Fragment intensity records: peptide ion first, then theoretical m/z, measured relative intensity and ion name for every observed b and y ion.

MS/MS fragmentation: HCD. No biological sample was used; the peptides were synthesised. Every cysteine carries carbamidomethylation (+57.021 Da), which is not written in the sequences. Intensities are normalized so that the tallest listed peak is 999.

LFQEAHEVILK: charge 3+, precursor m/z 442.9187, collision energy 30
<peaks>
1. 147.113 / 999 y1
2. 260.197 / 370 y2
3. 261.160 / 135 b2
4. 369.729 / 51 y6(2+)
5. 373.281 / 107 y3
6. 405.248 / 47 y7(2+)
7. 469.769 / 101 y8(2+)
8. 472.349 / 82 y4
9. 533.798 / 218 y9(2+)
10. 590.822 / 56 b10(2+)
11. 601.392 / 90 y5
12. 607.332 / 555 y10(2+)
13. 809.488 / 131 y7
14. 938.531 / 215 y8
15. 954.468 / 183 b8
16. 1067.552 / 52 b9
</peaks>

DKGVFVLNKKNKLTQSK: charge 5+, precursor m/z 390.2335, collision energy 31
<peaks>
1. 147.113 / 612 y1
2. 234.145 / 359 y2
3. 244.129 / 288 b2
4. 301.151 / 289 b3
5. 352.719 / 33 y6(2+)
6. 362.203 / 94 y3
7. 396.907 / 210 y10(3+)
8. 400.219 / 799 b4
9. 409.740 / 51 y7(2+)
10. 415.243 / 53 b11(3+)
11. 434.602 / 969 y11(3+)
12. 463.251 / 596 y4
13. 467.624 / 570 y12(3+)
14. 473.788 / 197 y8(2+)
15. 516.647 / 68 y13(3+)
16. 537.835 / 326 y9(2+)
17. 547.287 / 404 b5
18. 576.335 / 342 y5
19. 594.857 / 999 y10(2+)
20. 646.356 / 42 b6
21. 651.399 / 650 y11(2+)
22. 700.933 / 53 y12(2+)
23. 704.430 / 85 y6
24. 818.473 / 224 y7
25. 946.568 / 155 y8
</peaks>

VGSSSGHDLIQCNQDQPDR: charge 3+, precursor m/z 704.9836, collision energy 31
<peaks>
1. 157.097 / 243 b2
2. 175.119 / 383 y1
3. 244.129 / 60 b3
4. 290.146 / 62 y2
5. 364.154 / 50 b8(2+)
6. 379.675 / 17 y6(2+)
7. 387.199 / 999 y3
8. 420.696 / 57 b9(2+)
9. 436.696 / 19 y7(2+)
10. 477.238 / 37 b10(2+)
11. 515.257 / 579 y4
12. 516.712 / 64 y8(2+)
13. 541.267 / 93 b11(2+)
14. 580.741 / 36 y9(2+)
15. 612.274 / 84 b7
16. 621.283 / 38 b12(2+)
17. 630.284 / 593 y5
18. 678.304 / 26 b13(2+)
19. 727.301 / 218 b8
20. 742.333 / 156 b14(2+)
21. 758.343 / 327 y6
22. 819.868 / 40 y13(2+)
23. 840.385 / 610 b9
24. 848.379 / 45 y14(2+)
25. 872.386 / 384 y7
26. 953.469 / 559 b10
27. 978.927 / 107 y17(2+)
28. 1007.438 / 223 y18(2+)
29. 1032.416 / 450 y8
30. 1081.527 / 213 b11
31. 1160.475 / 227 y9
32. 1241.558 / 46 b12
33. 1273.559 / 50 y10
34. 1355.601 / 37 b13
35. 1386.643 / 20 y11
36. 1501.670 / 32 y12
</peaks>

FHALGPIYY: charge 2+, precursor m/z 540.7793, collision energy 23
<peaks>
1. 182.081 / 535 y1
2. 285.135 / 18 b2
3. 312.169 / 43 b6(2+)
4. 345.145 / 644 y2
5. 356.172 / 25 b3
6. 368.711 / 29 b7(2+)
7. 450.242 / 155 b8(2+)
8. 469.256 / 55 b4
9. 526.277 / 53 b5
10. 612.303 / 17 y5
11. 623.330 / 27 b6
12. 736.414 / 999 b7
13. 899.477 / 644 b8
</peaks>

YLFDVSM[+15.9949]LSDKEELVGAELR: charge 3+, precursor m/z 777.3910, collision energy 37
<peaks>
1. 175.119 / 520 y1
2. 277.155 / 620 b2
3. 288.203 / 222 y2
4. 488.283 / 139 y4
5. 545.304 / 999 y5
6. 572.322 / 92 y10(2+)
7. 644.373 / 514 y6
8. 757.457 / 278 y7
9. 846.927 / 147 y15(2+)
10. 886.499 / 420 y8
11. 1015.542 / 431 y9
12. 1143.637 / 247 y10
13. 1258.664 / 268 y11
14. 1345.696 / 409 y12
15. 1458.780 / 191 y13
</peaks>

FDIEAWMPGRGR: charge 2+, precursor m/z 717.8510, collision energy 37
<peaks>
1. 175.119 / 652 y1
2. 232.140 / 82 y2
3. 263.103 / 999 b2
4. 376.187 / 173 b3
5. 430.221 / 147 y7(2+)
6. 465.740 / 441 y8(2+)
7. 542.316 / 470 y5
8. 576.266 / 117 b5
9. 586.803 / 709 y10(2+)
10. 673.356 / 101 y6
11. 930.473 / 124 y8
</peaks>

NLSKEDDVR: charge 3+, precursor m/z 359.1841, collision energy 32
<peaks>
1. 175.119 / 907 y1
2. 195.111 / 66 y3(2+)
3. 274.187 / 740 y2
4. 381.193 / 176 y6(2+)
5. 389.214 / 431 y3
6. 424.709 / 184 y7(2+)
7. 504.241 / 268 y4
8. 633.284 / 999 y5
</peaks>

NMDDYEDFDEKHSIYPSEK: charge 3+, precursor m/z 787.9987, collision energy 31
<peaks>
1. 147.113 / 209 y1
2. 246.091 / 335 b2
3. 276.155 / 134 y2
4. 312.155 / 350 y5(2+)
5. 361.118 / 105 b3
6. 363.187 / 147 y3
7. 460.240 / 999 y4
8. 476.145 / 65 b4
9. 480.743 / 97 y8(2+)
10. 544.790 / 49 y9(2+)
11. 609.312 / 40 y10(2+)
12. 623.304 / 401 y5
13. 666.825 / 70 y11(2+)
14. 736.388 / 71 y6
15. 740.359 / 195 y12(2+)
16. 797.873 / 210 y13(2+)
17. 823.420 / 214 y7
18. 862.394 / 241 y14(2+)
19. 943.926 / 217 y15(2+)
20. 960.479 / 258 y8
21. 1001.439 / 189 y16(2+)
22. 1043.920 / 31 b17(2+)
23. 1058.953 / 423 y17(2+)
24. 1088.573 / 86 y9
25. 1124.473 / 30 y18(2+)
26. 1217.616 / 98 y10
27. 1332.643 / 49 y11
28. 1594.738 / 40 y13
</peaks>

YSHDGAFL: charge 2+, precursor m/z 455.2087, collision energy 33
<peaks>
1. 132.102 / 999 y1
2. 279.170 / 222 y2
3. 388.162 / 170 b3
4. 503.188 / 60 b4
5. 560.210 / 148 b5
6. 631.247 / 674 b6
7. 778.315 / 213 b7
</peaks>